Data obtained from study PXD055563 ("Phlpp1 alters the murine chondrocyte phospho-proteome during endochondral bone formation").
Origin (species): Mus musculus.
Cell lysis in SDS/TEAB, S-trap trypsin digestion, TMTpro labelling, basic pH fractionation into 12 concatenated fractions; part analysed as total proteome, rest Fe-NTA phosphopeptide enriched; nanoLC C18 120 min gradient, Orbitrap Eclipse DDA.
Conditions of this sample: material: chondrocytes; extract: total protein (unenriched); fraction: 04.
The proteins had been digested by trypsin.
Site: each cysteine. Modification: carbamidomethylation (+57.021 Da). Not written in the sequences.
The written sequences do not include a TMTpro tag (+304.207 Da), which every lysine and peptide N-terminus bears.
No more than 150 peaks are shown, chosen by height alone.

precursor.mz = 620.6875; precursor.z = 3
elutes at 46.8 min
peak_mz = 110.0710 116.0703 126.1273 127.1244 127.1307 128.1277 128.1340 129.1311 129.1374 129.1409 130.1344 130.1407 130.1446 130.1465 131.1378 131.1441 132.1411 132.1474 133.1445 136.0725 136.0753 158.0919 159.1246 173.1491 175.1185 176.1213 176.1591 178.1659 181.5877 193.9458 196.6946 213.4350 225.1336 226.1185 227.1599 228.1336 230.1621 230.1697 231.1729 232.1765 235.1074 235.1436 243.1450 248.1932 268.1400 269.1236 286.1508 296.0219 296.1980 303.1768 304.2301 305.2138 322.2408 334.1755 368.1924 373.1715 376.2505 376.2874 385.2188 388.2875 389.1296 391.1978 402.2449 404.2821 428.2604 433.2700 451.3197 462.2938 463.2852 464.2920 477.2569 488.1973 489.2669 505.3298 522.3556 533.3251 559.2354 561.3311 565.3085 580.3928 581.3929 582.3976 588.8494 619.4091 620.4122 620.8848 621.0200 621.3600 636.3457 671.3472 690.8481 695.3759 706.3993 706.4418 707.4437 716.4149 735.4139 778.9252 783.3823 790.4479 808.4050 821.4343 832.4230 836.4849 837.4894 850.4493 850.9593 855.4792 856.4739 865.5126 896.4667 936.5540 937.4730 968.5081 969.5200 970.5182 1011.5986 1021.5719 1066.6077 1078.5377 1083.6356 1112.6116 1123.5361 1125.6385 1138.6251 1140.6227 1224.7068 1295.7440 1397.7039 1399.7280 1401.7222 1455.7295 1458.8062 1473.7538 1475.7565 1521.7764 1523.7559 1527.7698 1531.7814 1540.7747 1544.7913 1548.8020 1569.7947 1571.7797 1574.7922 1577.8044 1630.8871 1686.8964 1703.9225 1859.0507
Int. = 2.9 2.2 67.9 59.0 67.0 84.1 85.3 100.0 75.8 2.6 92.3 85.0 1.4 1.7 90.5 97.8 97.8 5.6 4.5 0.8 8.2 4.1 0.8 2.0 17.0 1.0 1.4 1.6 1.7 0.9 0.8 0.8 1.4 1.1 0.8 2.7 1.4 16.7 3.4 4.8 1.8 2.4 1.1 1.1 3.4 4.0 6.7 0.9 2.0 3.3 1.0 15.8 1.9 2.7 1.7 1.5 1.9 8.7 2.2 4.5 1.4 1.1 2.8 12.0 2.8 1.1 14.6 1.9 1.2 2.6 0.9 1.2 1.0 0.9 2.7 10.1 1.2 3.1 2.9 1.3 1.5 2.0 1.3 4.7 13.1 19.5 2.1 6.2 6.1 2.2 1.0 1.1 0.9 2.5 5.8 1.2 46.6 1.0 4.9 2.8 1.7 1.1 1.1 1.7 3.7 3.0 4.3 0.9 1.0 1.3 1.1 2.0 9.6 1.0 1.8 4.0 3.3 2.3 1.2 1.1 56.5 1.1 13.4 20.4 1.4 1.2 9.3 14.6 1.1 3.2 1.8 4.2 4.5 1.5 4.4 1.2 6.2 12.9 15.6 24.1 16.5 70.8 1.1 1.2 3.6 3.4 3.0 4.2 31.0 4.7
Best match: KGESDVAYVQR (firm)
Precursor mass error: +0.5 ppm; Matched intensity: 70%; Bond coverage: 8 of 10; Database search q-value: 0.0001; Source protein: Coiled-coil domain-containing protein 137 (Ccdc137, Q8R0K4); Protein's organism: Mus musculus; Order not fixed by the main ion series: G2-E3, S4-D5
Fragment matches: 126.1273 = reporter; 127.1244 = reporter; 127.1307 = reporter; 128.1277 = reporter; 128.1340 = reporter; 129.1311 = reporter; 129.1374 = reporter; 129.1409 = reporter; 130.1344 = reporter; 130.1407 = reporter; 130.1446 = reporter; 130.1465 = reporter; 131.1378 = reporter; 131.1441 = reporter; 132.1411 = reporter; 132.1474 = reporter; 133.1445 = reporter; 136.0753 = immonium Y; 158.0919 = y1-NH3; 175.1185 = y1; 176.1213 = y1 iso1; 286.1508 = y2-NH3; 303.1768 = y2; 305.2138 = tag ion; 334.1755 = VAY internal; 373.1715 = SDVA internal; 385.2188 = y3-NH3; 389.1296 = GESD internal; 391.1978 = YVQ internal; 402.2449 = y3; 462.2938 = b3++; 565.3085 = y4; 636.3457 = y5; 735.4139 = y6; 832.4230 = y7-H2O; 937.4730 = y8; 1123.5361 = y10; 1125.6385 = b5; 1224.7068 = b6; 1295.7440 = b7; 1458.8062 = b8